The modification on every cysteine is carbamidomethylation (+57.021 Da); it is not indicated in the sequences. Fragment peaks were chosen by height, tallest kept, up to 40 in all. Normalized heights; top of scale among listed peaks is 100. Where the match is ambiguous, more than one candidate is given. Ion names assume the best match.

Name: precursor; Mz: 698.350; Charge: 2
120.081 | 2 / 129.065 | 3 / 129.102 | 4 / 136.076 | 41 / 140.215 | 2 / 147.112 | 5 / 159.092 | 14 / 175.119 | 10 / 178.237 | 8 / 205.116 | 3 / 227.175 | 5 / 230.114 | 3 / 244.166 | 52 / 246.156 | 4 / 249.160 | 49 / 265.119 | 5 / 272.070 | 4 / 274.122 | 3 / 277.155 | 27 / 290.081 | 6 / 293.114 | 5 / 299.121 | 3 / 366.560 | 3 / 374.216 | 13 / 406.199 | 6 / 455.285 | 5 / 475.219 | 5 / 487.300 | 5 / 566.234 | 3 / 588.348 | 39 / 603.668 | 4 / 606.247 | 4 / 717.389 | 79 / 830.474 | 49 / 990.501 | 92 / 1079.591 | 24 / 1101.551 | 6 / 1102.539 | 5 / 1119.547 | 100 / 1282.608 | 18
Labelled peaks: 1119.547 y9+, 990.501 y8+, 717.389 y6+, 830.474 y7+, 249.160 a2+, 136.076 imm(Y), 588.348 y5+, 277.155 b2+, 1282.608 y10+, 374.216 y3+, 175.119 y1+, 290.081 int EC, 406.199 b3+, 265.119 int YE-CO, 487.300 y4+, 293.114 int YE, 246.156 y2+, 272.070 int EC-H2O, 566.234 b4+, 274.122 int CI
Sequence: IYECIETIQAR
Probability correct: 0.99
Calculated mass: 1394.6864 Da
Bonds covered: 10 of 10
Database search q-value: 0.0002
Order taken from the database: none

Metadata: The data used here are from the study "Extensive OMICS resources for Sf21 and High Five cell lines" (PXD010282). Species in the dataset: Spodoptera frugiperda and Trichoplusia ni. Recorded for this sample: strain: High Five; material: cells; extract: tryptic peptides, high pH reversed-phase prefractionated; method: MaxQuant Andromeda peak list, HCD FTMS. The protease used was trypsin. Fragments with a clear isotope pattern were recalculated as singly charged ions.